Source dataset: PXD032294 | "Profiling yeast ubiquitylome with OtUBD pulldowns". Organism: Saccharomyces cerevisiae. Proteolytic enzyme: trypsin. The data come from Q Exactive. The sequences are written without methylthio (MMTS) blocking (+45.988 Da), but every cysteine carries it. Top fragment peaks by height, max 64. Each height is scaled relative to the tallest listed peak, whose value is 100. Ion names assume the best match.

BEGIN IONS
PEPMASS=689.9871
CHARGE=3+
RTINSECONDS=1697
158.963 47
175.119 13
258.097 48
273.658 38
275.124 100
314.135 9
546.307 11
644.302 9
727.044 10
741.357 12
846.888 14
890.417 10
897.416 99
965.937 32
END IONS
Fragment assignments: 175.119 [y1] | 273.658 [y4^2] | 275.124 [b2] | 314.135 [internal SEP] | 546.307 [y4] | 644.302 [y5-NH3] | 741.357 [y6-NH3] | 846.888 [y15^2] | 897.416 [y16^2] | 965.937 [y17^2]
Best match: HHTSELNSSTSEPDSQRR - very likely
Elemental formula: C81H130N30O34 | Theoretical neutral mass: 2066.9366 Da | Precursor error: +1.4 ppm | Intensity explained: 75% | Bond coverage: 5 of 17 | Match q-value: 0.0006 | Protein: Iron transporter FTH1 (FTH1, P38310) | Order not fixed by the main ion series: S4-D14, S15-R17